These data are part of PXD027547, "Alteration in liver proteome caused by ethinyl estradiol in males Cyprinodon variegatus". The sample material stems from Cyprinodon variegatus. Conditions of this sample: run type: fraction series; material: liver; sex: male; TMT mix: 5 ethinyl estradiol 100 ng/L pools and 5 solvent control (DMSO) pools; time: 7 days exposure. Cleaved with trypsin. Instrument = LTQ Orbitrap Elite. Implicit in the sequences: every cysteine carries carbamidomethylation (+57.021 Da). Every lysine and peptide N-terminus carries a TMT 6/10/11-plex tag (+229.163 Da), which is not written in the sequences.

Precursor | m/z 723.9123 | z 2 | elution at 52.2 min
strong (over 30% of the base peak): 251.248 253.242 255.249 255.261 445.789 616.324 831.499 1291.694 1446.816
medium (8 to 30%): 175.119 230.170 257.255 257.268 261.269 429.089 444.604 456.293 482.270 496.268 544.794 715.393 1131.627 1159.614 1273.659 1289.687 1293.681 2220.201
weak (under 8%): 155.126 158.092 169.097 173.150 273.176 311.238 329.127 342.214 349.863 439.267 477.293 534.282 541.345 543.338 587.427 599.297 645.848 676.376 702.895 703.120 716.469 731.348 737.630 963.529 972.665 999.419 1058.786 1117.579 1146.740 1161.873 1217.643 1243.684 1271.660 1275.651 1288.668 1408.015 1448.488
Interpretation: KEDCPAIR
Confidence in the match: near certain
Theoretical neutral mass: 1445.8066 Da; Precursor mass error: +2.4 ppm; Explained intensity: 33%; Precursor neutral mass: 1445.810 Da; Order not fixed by the main ion series: none
Peak annotations:
158.092,y1-NH3
175.119,y1
230.170,intact tag
329.127,int. CPA
342.214,y3-NH3
439.267,y4-NH3
456.293,y4
496.268,b4 2+
544.794,b5 2+
587.427,b1
599.297,y5-NH3
616.324,y5
715.393,precursor-NH3 2+
716.469,b2
731.348,y6
831.499,b3
1131.627,a6
1159.614,b6
1446.816,precursor